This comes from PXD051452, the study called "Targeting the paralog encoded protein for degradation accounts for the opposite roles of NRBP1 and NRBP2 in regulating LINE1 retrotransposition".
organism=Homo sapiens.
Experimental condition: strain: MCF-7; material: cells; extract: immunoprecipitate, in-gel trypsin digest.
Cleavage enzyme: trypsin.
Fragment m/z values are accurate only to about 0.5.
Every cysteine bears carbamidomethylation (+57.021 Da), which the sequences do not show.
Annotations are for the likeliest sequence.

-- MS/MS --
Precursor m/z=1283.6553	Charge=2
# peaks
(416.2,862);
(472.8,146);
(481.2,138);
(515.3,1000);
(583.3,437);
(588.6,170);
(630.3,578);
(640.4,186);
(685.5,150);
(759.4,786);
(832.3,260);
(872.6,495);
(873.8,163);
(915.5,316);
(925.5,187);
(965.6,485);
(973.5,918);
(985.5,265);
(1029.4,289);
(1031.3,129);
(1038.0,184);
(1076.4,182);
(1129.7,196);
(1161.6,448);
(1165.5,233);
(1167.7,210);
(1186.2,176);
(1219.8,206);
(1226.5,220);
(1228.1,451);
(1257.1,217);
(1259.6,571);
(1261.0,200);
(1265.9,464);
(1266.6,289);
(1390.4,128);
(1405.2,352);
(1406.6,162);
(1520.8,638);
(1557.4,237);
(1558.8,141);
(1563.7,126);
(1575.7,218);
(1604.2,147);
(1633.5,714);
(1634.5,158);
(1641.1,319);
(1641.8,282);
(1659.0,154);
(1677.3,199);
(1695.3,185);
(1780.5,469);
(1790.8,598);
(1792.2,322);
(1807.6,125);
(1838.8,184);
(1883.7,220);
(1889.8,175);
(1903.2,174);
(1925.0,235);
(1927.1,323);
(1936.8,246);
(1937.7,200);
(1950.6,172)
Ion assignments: 416.2 [y4], 515.3 [y5 +V], 630.3 [y6 +D], 759.4 [y7 +E], 872.6 [y8 +L], 973.5 [y9 +T], 1520.8 [y13], 1925.0 [y17], 1161.6 [b11], 1259.6 [y11-NH3], 1167.7 [y21-H2O++], 915.5 [b9-H2O], 1029.4 [b10-NH3], 1575.7 [b14-H2O]
Leading candidate: LTTVLNSGFLDEW(kyn)LTLEDVPSGR 85%; alternatively something unlisted 15%
Chemical formula: C114H180N28O39
Theoretical neutral mass: 2565.2962 Da
Precursor mass error: -0.1 ppm
Intensity explained: 38%
Bond coverage: 9 of 22
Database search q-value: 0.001
Source protein: Extended synaptotagmin-1 (ESYT1, Q9BSJ8)
Residues: 738-760
Precursor neutral mass: 2565.296 Da
Order taken from the database: L1-N6, S7-L10, E12-L14, P20-R23